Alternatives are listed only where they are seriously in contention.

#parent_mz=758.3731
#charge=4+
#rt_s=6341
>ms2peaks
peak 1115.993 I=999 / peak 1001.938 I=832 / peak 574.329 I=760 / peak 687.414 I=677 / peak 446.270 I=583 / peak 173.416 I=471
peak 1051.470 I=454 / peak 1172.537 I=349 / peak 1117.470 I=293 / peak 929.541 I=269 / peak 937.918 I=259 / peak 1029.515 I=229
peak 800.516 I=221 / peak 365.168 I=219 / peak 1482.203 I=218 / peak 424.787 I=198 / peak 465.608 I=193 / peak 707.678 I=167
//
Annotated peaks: {"b19^2": 1115.993, "b17^2": 1001.938, "y5": 574.329, "y6": 687.414, "y4": 446.270, "b18^2": 1051.470, "b20^2": 1172.537, "y8": 929.541}
Call: C[Carboxymethyl]DRNLVWNAGALHYSDEVEIIQGLTR
P(correct): 60%
Neutral mass: 3029.463 Da

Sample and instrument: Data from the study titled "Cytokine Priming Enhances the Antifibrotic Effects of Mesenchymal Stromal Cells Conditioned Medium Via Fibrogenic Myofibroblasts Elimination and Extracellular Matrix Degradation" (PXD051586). The sample under study is from Homo sapiens. Sample details: strain: adipose-derived mesenchymal stromal cells; material: conditioned medium; treatment: none (resting); extract: proteins retained on 3 kDa filter. Enzyme: trypsin. Instrument of acquisition: Orbitrap Fusion.